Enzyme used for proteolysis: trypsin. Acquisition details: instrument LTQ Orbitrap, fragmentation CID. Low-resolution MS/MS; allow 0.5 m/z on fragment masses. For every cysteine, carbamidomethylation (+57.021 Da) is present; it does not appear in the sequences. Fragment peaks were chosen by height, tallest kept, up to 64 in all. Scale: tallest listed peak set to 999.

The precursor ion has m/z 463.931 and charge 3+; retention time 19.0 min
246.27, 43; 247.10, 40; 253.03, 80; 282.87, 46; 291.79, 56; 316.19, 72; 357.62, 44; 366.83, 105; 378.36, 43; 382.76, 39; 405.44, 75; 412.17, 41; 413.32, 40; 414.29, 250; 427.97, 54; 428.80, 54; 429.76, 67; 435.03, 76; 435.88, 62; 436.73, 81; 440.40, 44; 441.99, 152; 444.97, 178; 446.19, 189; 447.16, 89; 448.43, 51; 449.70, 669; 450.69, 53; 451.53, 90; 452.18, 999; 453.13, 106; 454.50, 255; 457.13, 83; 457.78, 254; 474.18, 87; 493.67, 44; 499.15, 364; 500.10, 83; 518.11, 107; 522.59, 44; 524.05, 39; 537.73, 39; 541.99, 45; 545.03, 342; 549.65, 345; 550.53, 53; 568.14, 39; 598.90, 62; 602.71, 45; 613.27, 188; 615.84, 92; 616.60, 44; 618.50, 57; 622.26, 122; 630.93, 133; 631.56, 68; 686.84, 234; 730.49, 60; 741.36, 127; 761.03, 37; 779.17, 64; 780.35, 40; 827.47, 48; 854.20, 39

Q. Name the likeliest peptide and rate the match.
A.
1. QYTVAPVIKNEK | 99%

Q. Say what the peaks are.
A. 518.11: y4, 730.49: y6, 827.47: y7, 414.29: y7^2, 449.70: y8^2, 499.15: y9^2, 549.65: y10^2, 436.73: b8^2, 474.18: b4-H2O, 741.36: b7-H2O, 613.27: y5-H2O or b11-H2O^2, 622.26: b11^2 or y11-H2O^2

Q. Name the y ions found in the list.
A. y4, y6, y7, y8, y9 and y10.

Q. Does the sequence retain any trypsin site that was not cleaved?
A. 1, located after K9.

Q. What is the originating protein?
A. 23S rRNA m(5)U-1939 methyltransferase (C8U37_10689, A0A2T5IMB5), residues 4 to 15.

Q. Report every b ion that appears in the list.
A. b8.